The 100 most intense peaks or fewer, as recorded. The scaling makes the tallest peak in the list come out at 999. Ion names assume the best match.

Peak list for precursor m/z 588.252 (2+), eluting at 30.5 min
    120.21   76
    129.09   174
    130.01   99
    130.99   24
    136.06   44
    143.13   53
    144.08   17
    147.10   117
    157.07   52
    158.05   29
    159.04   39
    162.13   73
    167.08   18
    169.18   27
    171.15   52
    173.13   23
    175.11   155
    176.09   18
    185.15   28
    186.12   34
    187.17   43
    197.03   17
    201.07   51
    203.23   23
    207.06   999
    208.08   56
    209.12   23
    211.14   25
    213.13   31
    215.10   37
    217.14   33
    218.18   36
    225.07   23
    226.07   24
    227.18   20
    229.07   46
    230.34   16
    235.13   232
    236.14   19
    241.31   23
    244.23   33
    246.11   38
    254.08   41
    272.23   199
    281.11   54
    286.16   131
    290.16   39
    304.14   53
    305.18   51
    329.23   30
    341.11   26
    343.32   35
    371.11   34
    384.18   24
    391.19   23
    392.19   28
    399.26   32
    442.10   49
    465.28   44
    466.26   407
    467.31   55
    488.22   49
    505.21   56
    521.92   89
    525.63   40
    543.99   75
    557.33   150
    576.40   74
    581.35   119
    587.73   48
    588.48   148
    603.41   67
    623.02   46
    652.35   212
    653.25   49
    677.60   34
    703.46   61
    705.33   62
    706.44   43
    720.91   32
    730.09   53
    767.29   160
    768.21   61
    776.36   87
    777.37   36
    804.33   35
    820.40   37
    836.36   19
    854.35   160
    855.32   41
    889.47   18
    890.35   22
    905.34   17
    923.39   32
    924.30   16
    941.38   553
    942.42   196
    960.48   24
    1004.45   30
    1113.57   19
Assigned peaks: 120.21: Imm-F, 136.06: Imm-Y, 157.07: y1-H2O+, 175.11: y1+, 207.06: a2+, 217.14: b2-H2O+, 235.13: b2+, 246.11: y2+, 304.14: b3-H2O+, 466.26: y4+, 467.31: y4+ iso1, 581.35: y5+, 652.35: y6+, 653.25: y6+ iso1, 767.29: y7+ or b8+, 836.36: y8-H2O+, 854.35: y8+, 855.32: y8+ iso1, 923.39: y9-H2O+, 941.38: y9+, 942.42: y9+ iso1
Best match: SFSSDADGYAR, probability 99%
Elemental formula: C49H70N14O20
Calculated monoisotopic mass: 1174.4891 Da
Matched intensity: 50%
Residues the ladder does not order: S1-F2, S4-D5, G8-Y9

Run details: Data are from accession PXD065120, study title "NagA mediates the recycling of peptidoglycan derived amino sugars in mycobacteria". Sample source (organism): Mycolicibacterium smegmatis. Sample details: material: whole cells; medium: Middlebrook 7H9; time: mid-exponential phase (OD600 0.8); genotype: nagA deletion mutant. The protease here was trypsin. Tandem mass spectra were obtained on Orbitrap Fusion. Fragment masses are of low resolution, good to about 0.5 m/z.